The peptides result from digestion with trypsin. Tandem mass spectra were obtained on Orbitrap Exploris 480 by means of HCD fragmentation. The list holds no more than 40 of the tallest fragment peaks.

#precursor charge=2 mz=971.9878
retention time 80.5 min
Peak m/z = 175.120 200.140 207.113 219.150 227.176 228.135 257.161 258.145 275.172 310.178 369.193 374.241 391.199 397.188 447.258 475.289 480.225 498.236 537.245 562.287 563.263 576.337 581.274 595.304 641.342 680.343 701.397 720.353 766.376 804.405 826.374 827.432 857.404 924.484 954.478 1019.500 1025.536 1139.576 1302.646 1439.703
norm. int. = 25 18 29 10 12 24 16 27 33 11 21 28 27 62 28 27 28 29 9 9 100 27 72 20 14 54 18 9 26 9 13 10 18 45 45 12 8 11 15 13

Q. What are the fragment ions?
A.
  200.140 a2
  228.135 b2
  310.178 y2
  391.199 b3
  641.342 b5
  720.353 y12^2+
  804.405 b6
  827.432 y7
  924.484 y8
  1019.500 b8
  1025.536 y9
  1139.576 y10
  1302.646 y11
  1439.703 y12

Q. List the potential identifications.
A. NLYLHYNTPPGYLSYK, 99%

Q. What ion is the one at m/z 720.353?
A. The ion y12^2+ gives the peak at m/z 720.353; it corresponds to the last 12 residues (HYNTPPGYLSYK), charge 2+.

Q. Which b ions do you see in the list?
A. b2, b3, b5, b6 and b8.

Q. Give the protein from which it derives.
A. Ketosynthase family 3 (KS3) domain-containing protein (A0A8R2M228), residues 1751 to 1766; number of other genes with the same peptide: 1.